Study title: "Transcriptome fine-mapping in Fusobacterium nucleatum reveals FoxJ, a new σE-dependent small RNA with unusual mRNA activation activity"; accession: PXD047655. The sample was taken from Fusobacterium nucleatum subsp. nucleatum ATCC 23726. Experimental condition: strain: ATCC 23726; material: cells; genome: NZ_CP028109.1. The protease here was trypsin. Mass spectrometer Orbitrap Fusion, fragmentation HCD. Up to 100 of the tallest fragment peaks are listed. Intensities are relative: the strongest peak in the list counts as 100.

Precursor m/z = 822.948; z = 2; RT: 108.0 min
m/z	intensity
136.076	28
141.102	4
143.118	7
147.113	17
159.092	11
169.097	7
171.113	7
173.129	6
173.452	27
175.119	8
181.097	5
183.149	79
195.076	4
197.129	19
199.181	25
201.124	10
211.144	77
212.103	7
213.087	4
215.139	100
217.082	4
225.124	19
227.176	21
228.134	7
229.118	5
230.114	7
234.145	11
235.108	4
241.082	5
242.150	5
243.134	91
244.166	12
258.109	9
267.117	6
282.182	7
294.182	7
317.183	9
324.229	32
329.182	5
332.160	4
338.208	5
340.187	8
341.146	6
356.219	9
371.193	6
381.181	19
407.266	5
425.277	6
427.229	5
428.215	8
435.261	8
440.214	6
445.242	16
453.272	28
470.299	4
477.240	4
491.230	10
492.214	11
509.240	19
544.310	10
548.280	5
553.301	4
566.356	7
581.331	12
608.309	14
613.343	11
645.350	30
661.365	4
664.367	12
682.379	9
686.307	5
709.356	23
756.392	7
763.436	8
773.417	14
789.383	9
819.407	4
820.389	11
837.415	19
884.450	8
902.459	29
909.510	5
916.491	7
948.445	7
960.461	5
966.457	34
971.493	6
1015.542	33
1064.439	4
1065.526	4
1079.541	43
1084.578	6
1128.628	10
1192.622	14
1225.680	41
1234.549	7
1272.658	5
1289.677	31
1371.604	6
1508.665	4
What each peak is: 147.11 = y1 +K, 234.15 = y2 +S, 381.18 = y3 +M[Oxidation], 509.24 = y4 +Q, 608.31 = y5 +V, 709.36 = y6 +T, 837.42 = y7 +Q, 966.46 = y8 +E, 1079.54 = y9 +L, 1192.62 = y10 +L, 1289.68 = y11 +P, 243.13 = b2 +EL, 356.22 = b3 +L, 453.27 = b4 +P, 566.36 = b5 +L, 317.18 = y3-CH4SO, 445.24 = y4-CH4SO, 491.23 = y4-H2O, 492.21 = y4-NH3, 544.31 = y5-CH4SO, 773.42 = y7-CH4SO, 819.41 = y7-H2O, 820.39 = y7-NH3, 902.46 = y8-CH4SO, 948.45 = y8-H2O, 1015.54 = y9-CH4SO, 1128.63 = y10-CH4SO, 1225.68 = y11-CH4SO, 1272.66 = y11-NH3, 225.12 = b2-H2O, 338.21 = b3-H2O, 435.26 = b4-H2O, 215.14 = a2, 425.28 = a4, 173.13 = TV-CO internal, 183.15 = LP-CO internal, 199.18 = LL-CO internal, 201.12 = TV internal, 211.14 = LP internal, 212.10 = QT-H2O internal, 227.18 = LL internal, 228.13 = VQ internal, 230.11 = QT internal, 258.11 = EQ internal, 324.23 = LLP internal, 329.18 = QTV internal, 371.19 = LEQ internal, 581.33 = PLLEQ internal, 682.38 = PLLEQT internal
Sequence: ELLPLLEQTVQM[Oxidation]SK [0.99]
Modified residues: oxidation on M12 | Calculated mass: 1643.8804 Da | Matched intensity: 72% | Cleavages seen: 12 of 13 | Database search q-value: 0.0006 | Precursor neutral mass: 1643.881 Da | Order not shown by the fragments: E1-L2